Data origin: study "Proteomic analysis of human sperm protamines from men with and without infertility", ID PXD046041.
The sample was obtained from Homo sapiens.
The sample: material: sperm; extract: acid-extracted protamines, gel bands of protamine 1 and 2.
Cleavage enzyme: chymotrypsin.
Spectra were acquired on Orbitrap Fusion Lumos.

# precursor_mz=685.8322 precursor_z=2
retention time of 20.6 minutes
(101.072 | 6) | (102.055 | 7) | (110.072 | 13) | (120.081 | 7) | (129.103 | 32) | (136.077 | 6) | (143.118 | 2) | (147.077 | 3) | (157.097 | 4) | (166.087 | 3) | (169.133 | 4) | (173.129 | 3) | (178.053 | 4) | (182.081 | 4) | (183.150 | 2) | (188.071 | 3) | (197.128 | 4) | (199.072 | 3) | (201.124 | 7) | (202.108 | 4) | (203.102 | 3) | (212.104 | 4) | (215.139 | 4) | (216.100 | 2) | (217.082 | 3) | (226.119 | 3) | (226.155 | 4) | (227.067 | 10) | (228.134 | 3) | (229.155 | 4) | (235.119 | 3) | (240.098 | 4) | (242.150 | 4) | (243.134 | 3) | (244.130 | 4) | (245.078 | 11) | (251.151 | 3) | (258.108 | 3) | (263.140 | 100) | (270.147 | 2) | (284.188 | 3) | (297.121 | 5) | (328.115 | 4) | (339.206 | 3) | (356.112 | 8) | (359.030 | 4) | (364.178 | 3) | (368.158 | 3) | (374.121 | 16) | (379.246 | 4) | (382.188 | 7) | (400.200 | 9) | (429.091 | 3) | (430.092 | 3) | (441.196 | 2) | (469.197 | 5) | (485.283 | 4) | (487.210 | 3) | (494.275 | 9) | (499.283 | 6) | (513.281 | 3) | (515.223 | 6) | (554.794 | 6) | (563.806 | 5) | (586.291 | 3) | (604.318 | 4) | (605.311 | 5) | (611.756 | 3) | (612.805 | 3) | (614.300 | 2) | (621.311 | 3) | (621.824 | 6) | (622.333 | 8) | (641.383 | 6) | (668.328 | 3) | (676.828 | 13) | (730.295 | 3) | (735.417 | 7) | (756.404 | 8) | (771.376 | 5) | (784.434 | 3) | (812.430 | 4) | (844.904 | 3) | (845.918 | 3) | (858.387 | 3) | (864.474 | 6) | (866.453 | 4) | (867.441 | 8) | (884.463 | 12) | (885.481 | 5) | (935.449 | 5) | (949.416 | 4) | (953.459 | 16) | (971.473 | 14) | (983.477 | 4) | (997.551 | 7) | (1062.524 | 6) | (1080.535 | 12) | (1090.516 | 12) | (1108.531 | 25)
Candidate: EDELQDKIHPF
Chance of being right: 99%
Modified residues: none | Calculated mass: 1369.6514 Da | Precursor error: -1.1 ppm | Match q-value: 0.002 | Source protein: Beta-casein (CSN2, P02666) | Protein positions: 57-67 | Taxon: Bos taurus | Precursor neutral mass: 1369.650 Da | Termini: one end was not made by the enzyme
Marked peaks:
ion	m/z
y1+ +F	166.087
y2+ +P	263.140
y3+ +H	400.200
y4+ +I	513.281
y5+ +K	641.383
y6+ +D	756.404
y7+ +Q	884.463
y8+ +L	997.551
y8++	499.283
y9++ +E	563.806
y10++ +D	621.311
b2+ +ED	245.078
b3+ +E	374.121
b4+ +L	487.210
b6+ +QD	730.295
b7+ +K	858.387
b8+ +I	971.473
b9+ +H	1108.531
y3-H2O+	382.188
y7-H2O+	866.453
y7-NH3+	867.441
y9-H2O++	554.794
y10-NH3++	612.805
b2-H2O+	227.067
b3-H2O+	356.112
b4-H2O+	469.197
b8-H2O+	953.459
b9-H2O+	1090.516
a1+	102.055
a2+	217.082
a9+	1080.535
parent-H2O++	676.828
int. EL-CO	215.139
int. HP	235.119
int. LQ	242.150
int. EL	243.134
int. DK	244.130
int. IH	251.151
int. KIH	379.246
int. DKIH	494.275
immonium Q	101.072
immonium H	110.072
immonium F	120.081